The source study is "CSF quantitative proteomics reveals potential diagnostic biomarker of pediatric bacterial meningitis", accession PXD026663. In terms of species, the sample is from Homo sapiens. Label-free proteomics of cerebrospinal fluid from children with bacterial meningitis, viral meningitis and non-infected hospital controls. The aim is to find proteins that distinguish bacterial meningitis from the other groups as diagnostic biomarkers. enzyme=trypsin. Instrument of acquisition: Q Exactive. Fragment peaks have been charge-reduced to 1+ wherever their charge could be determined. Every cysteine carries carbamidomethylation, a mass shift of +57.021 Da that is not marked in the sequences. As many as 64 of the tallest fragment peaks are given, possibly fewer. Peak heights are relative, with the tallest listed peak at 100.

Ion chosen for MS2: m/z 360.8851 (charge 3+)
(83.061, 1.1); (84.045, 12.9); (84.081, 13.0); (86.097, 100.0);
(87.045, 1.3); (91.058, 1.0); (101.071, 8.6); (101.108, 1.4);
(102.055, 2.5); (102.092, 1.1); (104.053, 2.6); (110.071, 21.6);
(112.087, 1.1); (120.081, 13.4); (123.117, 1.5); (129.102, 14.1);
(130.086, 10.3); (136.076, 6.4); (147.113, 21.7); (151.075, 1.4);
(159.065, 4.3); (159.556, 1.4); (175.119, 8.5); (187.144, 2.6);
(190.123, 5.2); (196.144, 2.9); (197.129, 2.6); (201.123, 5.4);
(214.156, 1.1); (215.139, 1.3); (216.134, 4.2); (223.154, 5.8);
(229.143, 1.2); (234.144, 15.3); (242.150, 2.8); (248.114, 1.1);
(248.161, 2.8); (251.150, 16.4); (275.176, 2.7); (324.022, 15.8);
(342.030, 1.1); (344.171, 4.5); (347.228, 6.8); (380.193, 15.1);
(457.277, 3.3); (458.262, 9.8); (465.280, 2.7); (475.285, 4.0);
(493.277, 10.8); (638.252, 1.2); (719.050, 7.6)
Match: HLEILQLSK
Chance of being right: 0.99
Modified residues: none; Chemical formula: C49H85N13O14; Share of listed intensity explained: 76%; Bonds covered: 7 of 8; Source protein: Leucine-rich repeat-containing protein 4B (LRRC4B, Q9NT99); Residues the ladder does not order: H1-L2
Peak assignments: imm E-H2O 84.05 | imm K-NH3 84.08 | imm L/I 86.10 | imm Q 101.07 | imm K 101.11 | imm E 102.06 | imm H 110.07 | y1-H2O+ 129.10 | y1-NH3+ 130.09 | y1+ 147.11 | internal LS 201.12 | internal LQ-CO 214.16 | y2-H2O+ 216.13 | a2+ 223.15 | y4-H2O++ 229.14 | y2+ 234.14 | internal LQ 242.15 | b2+ 251.15 | y3+ 347.23 | b3+ 380.19 | y4-H2O+ 457.28 | y4-NH3+ 458.26 | a4+ 465.28 | y4+ 475.29 | b4+ 493.28